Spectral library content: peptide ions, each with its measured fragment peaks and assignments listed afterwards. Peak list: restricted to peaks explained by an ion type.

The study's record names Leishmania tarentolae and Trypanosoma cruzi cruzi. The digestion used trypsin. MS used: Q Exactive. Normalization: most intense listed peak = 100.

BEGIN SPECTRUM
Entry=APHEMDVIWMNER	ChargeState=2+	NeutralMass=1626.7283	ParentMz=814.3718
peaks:
141.10 Th / 43.3 "a2"
169.10 Th / 21.1 "b2"
175.12 Th / 30.7 "y1"
288.15 Th / 45.4 "b3-18"
306.16 Th / 46.6 "b3"
380.14 Th / 16.9 "internal HEM-18"
398.15 Th / 10.1 "internal HEM"
418.21 Th / 18.2 "y3"
435.20 Th / 25.3 "b4"
513.18 Th / 23.5 "internal HEMD"
549.25 Th / 21.1 "y4"
681.26 Th / 10.2 "b6"
730.33 Th / 31.9 "y11^2+"
735.32 Th / 45.1 "y5"
778.85 Th / 10.9 "y12^2+"
780.34 Th / 8.6 "b7"
848.41 Th / 39.5 "y6"
947.48 Th / 44.5 "y7"
1062.51 Th / 48.0 "y8"
1193.55 Th / 100.0 "y9"
1304.57 Th / 8.0 "y10-18"
1322.59 Th / 98.5 "y10"
1459.65 Th / 44.4 "y11"
END SPECTRUM
Chance of being right: 99%

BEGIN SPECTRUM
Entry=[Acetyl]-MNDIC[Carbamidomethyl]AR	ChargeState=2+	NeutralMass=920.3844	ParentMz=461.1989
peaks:
86.10 Th / 45.7 "immonium L/I"
87.06 Th / 48.8 "immonium N"
88.04 Th / 18.3 "immonium D"
104.05 Th / 83.3 "immonium M"
133.04 Th / 7.7 "immonium C(cam)"
146.06 Th / 100.0 "a1"
174.06 Th / 59.5 "b1"
175.12 Th / 30.4 "y1"
202.08 Th / 15.9 "internal ND-28"
230.08 Th / 30.9 "internal ND"
246.16 Th / 15.8 "y2"
288.10 Th / 6.7 "b2"
389.16 Th / 11.2 "y3-17"
403.13 Th / 11.0 "b3"
406.19 Th / 77.8 "y3"
519.27 Th / 55.6 "y4"
634.30 Th / 41.1 "y5"
731.31 Th / 18.5 "y6-17"
748.34 Th / 45.5 "y6"
END SPECTRUM
Chance of being right: 99%